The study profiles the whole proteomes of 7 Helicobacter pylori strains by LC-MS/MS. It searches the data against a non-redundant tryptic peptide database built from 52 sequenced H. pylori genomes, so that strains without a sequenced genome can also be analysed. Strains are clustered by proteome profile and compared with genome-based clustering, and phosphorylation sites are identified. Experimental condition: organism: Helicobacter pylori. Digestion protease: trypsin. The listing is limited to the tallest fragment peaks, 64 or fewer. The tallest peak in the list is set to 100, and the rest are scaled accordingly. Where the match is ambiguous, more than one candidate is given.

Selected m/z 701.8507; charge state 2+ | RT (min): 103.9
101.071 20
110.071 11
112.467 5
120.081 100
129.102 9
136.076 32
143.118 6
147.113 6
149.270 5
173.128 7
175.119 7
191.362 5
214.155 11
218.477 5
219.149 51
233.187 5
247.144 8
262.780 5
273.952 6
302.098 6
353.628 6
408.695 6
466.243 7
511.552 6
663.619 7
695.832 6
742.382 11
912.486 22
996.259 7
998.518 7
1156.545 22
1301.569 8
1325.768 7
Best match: VFDEGIYLQYR
Certainty: 45%
Next best: VFDEGLYLQYR (45%)
The I/L forms fit the peaks equally well.
Measured neutral mass: 1401.687 Da
Fragment annotation (first sequence):
101.071,Imm-Q
120.081,Imm-F
136.076,Imm-Y
175.119,y1
219.149,a2
247.144,b2
302.098,int(DEG)
466.243,y3
742.382,y5
912.486,y7
1156.545,y9